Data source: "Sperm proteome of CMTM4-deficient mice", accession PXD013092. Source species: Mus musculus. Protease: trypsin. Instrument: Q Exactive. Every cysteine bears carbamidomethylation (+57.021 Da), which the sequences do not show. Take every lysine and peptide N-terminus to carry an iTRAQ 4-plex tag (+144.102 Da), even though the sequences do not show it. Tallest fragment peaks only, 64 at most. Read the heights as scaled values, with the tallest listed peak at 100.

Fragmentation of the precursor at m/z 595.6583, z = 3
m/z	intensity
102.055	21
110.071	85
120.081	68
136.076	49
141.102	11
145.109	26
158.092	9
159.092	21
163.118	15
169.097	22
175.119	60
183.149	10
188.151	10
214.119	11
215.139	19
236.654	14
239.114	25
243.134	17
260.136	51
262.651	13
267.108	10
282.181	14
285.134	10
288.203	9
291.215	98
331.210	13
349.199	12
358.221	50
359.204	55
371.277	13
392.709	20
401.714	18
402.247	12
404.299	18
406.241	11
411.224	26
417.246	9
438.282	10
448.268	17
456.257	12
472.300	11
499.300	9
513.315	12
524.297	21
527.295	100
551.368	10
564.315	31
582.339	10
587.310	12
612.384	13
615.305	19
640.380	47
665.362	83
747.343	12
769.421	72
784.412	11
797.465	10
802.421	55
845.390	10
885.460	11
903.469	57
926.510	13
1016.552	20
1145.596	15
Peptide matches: {"DVPALEITHTFLER": 0.99}
Modified residues: only the fixed ones; Intensity explained: 67%; Protein match: Amine oxidase [flavin-containing] A (Maoa, Q64133)
Peak assignments: y1 +R (175.119); y3 +LE (417.246); y4 +F (564.315); y5 +T (665.362); y6 +H (802.421); y6++ (401.714); y7 +T (903.469); y8 +I (1016.552); y9 +E (1145.596); b1 +D (260.136); b2 +V (359.204); b3 +P (456.257); b4 +A (527.295); b5 +L (640.380); b6 +E (769.421); y1-NH3 (158.092); y6-H2O (784.412); y6-H2O++ (392.709); y7-H2O (885.460); a2 (331.210); a4 (499.300); a5 (612.384); internal PA-CO (141.102); internal PA (169.097); internal IT (215.139); internal TH (239.114); internal LE (243.134); internal PAL (282.181); internal PALE (411.224); imm E (102.055); imm H (110.071); imm F (120.081); tag ion (145.109)